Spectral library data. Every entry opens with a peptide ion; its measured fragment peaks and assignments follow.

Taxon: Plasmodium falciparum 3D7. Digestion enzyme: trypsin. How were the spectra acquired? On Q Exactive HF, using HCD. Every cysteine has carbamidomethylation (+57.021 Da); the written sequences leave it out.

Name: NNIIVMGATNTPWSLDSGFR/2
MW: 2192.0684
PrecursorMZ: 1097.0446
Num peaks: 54
169.135 40
172.108 48
175.119 83 y(1)
184.072 100
186.086 40
201.099 34 a(2)
201.123 77 int SL
212.066 215 b(2)-NH3
216.097 37 int TN
227.173 34
228.134 54 int NI
229.093 999 b(2)
229.118 77 int LD
230.074 37
283.139 161
294.586 36
314.182 81 a(3)
325.150 101 b(3)-NH3
328.162 53
341.221 42 int NII
342.176 967 b(3)
379.204 38 y(3)
386.201 58
391.171 47
396.218 50
410.238 42
436.183 57
438.236 58 b(4)-NH3
448.228 40 y(4)-H2O
455.262 222 b(4)
458.567 34
466.241 500 y(4)
537.303 77 b(5)-NH3
550.226 59
554.328 55 b(5)
581.271 48 y(5)
694.353 52 y(6)
747.328 70
747.463 45
781.385 59 y(7)
951.375 39
1047.485 60 y(9)-NH3
1064.518 319 y(9)
1165.549 97 y(10)
1262.573 67 y(11)-NH3
1279.597 80 y(11)
1380.656 168 y(12)
1382.623 54
1451.685 70 y(13)
1508.718 414 y(14)
1639.738 288 y(15)
1738.823 227 y(16)
1851.899 113 y(17)
1852.872 91
Certainty: high, 99%

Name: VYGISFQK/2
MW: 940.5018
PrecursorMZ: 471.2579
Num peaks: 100
69.071 38
70.066 166
72.081 723 V immonium
74.061 73
83.061 25
84.045 116 Q-NH3 immonium
84.081 267 K-NH3 immonium
86.061 50
86.097 999 L/I immonium
87.056 28
88.040 19
101.071 134 Q immonium
102.055 44
110.072 101
113.071 63
120.081 627 F immonium
129.066 33
129.102 280 y(1)-H2O
130.086 174 y(1)-NH3
131.082 73
136.076 923 Y immonium
140.071 53
141.066 23
143.118 116 int GI-CO
147.113 276 y(1)
157.097 20
158.092 21
159.076 25
159.091 21
165.102 25
171.112 89 int GI
173.129 29 int IS-CO
175.119 71
184.108 49
185.092 43
185.129 23
187.144 73
198.087 21
199.181 23
200.140 19
201.124 46 int IS
207.113 96 int SF-CO
212.104 57
213.087 23
215.140 41
220.519 52
220.545 101
221.092 26 int YG
228.134 40
229.155 35
230.115 19
232.141 42
235.107 68 int SF
235.144 261 a(2)
235.169 19
239.150 20
240.135 66
244.094 45
246.181 96
252.134 28
257.161 73 y(2)-H2O
258.145 167 y(2)-NH3
260.196 111
263.139 38 b(2)
267.116 35
267.149 64
270.181 22
275.172 55 y(2)
276.133 78 int FQ
280.165 19
288.134 22
295.144 29
298.176 24
308.160 34
313.223 29
325.187 19
326.171 36
341.220 55
359.206 19
361.208 22
363.167 23 int SFQ
387.202 45
391.161 49
396.223 38
422.239 54 y(3)
426.298 57
430.302 62
462.229 19
489.264 24
492.247 26 y(4)-NH3
509.272 80 y(4)
529.369 36
552.315 76
600.410 64
622.354 21 y(5)
636.333 42
665.397 29
679.375 89 y(6)
713.488 19
842.442 23 y(7)
Certainty: high, 99%

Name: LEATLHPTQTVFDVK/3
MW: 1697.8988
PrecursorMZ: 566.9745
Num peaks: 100
120.081 999 F immonium
129.102 595 y(1)-H2O
130.050 58
130.086 404 y(1)-NH3
136.076 187
136.087 72
141.102 88
143.118 47
147.113 653 y(1)
155.081 49
157.134 216
169.097 76
171.113 68
173.092 56
173.128 137
175.072 120
175.120 81
183.149 201
185.129 58
187.107 113
191.118 52
197.129 98
199.108 56
200.140 102
201.087 78
201.123 110
203.067 53
207.114 72
211.144 129
215.139 789 a(2)
217.097 204
218.150 81
219.672 93
219.699 278
223.156 102
226.155 60
228.135 96
228.172 67 y(2)-H2O
229.093 83
235.106 331
242.150 48
243.134 374 b(2)
244.165 340
246.181 468 y(2)
248.160 119
251.150 112
263.103 638
267.116 220
268.166 48
282.181 54
284.125 73 int EAT-H2O
289.187 124
299.098 57
302.135 65 int EAT
309.157 82 int PTQ-H2O
314.173 56 b(3)
317.108 81
327.168 110 int PTQ
340.188 140
342.178 129
352.198 75 int TLH
355.198 67
361.207 69 y(3)
362.172 61 int VFD
377.228 49
388.256 64
395.240 175
399.740 148
410.200 113
411.224 235
423.233 128 b(8)-H2O 2+
428.213 126 int PTQT
455.261 53
459.293 94
506.270 65
508.276 168 y(4)
510.293 94 b(5)-H2O
524.284 60
527.282 75 int PTQTV
534.271 52
552.278 90
573.327 95
581.326 91
588.335 148
589.333 158 y(5)-H2O
672.390 66
701.423 128
702.419 172
708.391 70 y(6)
771.367 56
789.377 131
798.477 146
799.470 90
832.430 63
850.438 75
937.494 68 y(8)
979.480 49
1016.535 64 y(9)-H2O
1034.555 308 y(9)
1211.600 75
Certainty: high, 99%

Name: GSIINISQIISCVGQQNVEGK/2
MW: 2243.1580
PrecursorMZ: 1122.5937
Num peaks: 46
199.178 291 int II-CO
200.139 272 int IN-CO
204.134 291 y(2)
227.174 211 int II
228.134 694 int IN
239.261 153
240.134 999 b(3)-H2O
248.069 173 int SC
258.144 619 b(3)
284.435 159
297.156 226
302.579 436
315.166 467 y(3)-H2O
329.182 266 int ISQ
333.176 324 y(3)
337.148 204
341.219 234 int IIN
345.117 259
354.177 261
371.226 387 b(4)
410.742 184
413.224 182
432.244 191 y(4)
456.185 155
467.262 282 b(5)-H2O
468.251 251 b(5)-NH3
510.234 203
527.257 206
546.286 217 y(5)
581.325 206 b(6)-NH3
639.271 235
657.312 258 y(6)-NH3
674.340 188 y(6)
752.146 602
802.393 174 y(7)
842.402 199 y(8)-NH3
859.429 900 y(8)
958.499 215 y(9)
984.073 226
1118.504 230 y(10)
1188.516 245 y(11)-NH3
1205.567 787 y(11)
1318.623 507 y(12)
1319.651 206
1431.695 261
1646.853 286
Certainty: fairly high, 90%

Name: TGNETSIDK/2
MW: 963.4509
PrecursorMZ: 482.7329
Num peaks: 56
70.030 47
70.066 332
72.081 280
73.570 46
74.061 999 a(1)
84.045 352 E-H2O immonium
84.081 717 K-NH3 immonium
86.097 398 L/I immonium
87.056 335 N immonium
88.040 102 D immonium
101.071 93
102.055 109 E immonium
110.072 478
112.087 88
113.072 115
115.050 101
116.071 56
120.081 85
127.050 66
129.102 775 y(1)-H2O
130.086 295 y(1)-NH3
131.081 354 a(2)
136.076 145
139.088 55
142.640 50
147.113 435 y(1)
155.082 80
158.093 60
159.076 418 b(2)
160.648 46
173.093 56
173.128 146
175.119 171
181.059 60
184.108 66
189.086 69
201.123 61
209.092 243
216.097 70
219.962 683
219.989 273
226.118 141
244.093 79
255.147 161
262.139 395 y(2)
273.121 56 b(3)
300.116 56
302.585 106
323.296 52
375.226 104 y(3)
385.136 65 b(4)-NH3
396.152 53
462.256 211 y(4)
563.303 156 y(5)
692.337 71
705.695 63
Certainty: high, 99%